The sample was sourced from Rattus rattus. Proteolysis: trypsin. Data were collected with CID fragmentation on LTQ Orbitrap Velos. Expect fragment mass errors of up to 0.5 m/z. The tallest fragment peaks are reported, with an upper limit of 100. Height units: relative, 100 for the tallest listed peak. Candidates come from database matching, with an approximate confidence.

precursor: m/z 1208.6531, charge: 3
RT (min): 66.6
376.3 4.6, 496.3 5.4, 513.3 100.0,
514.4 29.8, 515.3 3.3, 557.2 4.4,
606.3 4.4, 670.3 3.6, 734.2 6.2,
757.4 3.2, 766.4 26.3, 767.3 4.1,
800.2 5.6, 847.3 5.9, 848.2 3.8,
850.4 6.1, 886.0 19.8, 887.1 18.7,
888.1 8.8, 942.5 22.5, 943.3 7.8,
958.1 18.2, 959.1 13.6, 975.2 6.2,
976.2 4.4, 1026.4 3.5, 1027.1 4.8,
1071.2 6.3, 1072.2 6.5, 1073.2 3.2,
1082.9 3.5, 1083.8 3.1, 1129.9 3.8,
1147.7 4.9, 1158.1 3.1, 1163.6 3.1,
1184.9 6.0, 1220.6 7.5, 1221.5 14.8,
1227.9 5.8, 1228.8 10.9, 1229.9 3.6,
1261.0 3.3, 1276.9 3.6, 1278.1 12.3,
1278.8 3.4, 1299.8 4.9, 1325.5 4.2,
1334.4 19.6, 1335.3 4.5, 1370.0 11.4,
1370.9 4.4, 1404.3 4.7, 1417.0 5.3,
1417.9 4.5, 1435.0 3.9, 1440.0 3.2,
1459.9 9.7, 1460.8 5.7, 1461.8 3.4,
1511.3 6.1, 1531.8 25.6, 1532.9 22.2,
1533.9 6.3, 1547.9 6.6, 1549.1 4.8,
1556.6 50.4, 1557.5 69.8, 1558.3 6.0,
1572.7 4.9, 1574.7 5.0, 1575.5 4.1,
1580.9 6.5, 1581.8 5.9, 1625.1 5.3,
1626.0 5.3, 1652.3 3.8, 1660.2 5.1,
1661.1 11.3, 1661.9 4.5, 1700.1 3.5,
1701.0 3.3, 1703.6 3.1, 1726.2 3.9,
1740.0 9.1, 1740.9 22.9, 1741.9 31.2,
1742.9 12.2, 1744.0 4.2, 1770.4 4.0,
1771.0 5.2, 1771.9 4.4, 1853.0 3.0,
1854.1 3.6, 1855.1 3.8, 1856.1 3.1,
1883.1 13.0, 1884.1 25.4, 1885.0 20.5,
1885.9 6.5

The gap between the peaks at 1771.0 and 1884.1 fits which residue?
Measured gap 113.1 versus residue mass 113.1: a match to leucine or isoleucine (L/I).

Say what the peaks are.
513.3 is y4, 1459.9 is y13, 1740.9 is y16, 1625.1 is y30++, 376.3 is b1, 606.3 is b3, 1147.7 is b8, 1531.8 is b11, 766.4 is b11++, 1771.0 is b14, 886.0 is b14++, 1884.1 is b15, 942.5 is b15++, 1556.6 is b27++, 496.3 is y4-NH3, 514.4 is y4 iso1, 1460.8 is y13 iso1, 1532.9 is b11 iso1, 1771.9 is b14 iso1, 1885.0 is b15 iso1

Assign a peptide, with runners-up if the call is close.
* [+304.2054]-ATEQLQTALRDPAALPALC[+57.0215]DLLASATDPQIR (prob. 0.99)

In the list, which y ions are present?
y4, y13, y16 and y30.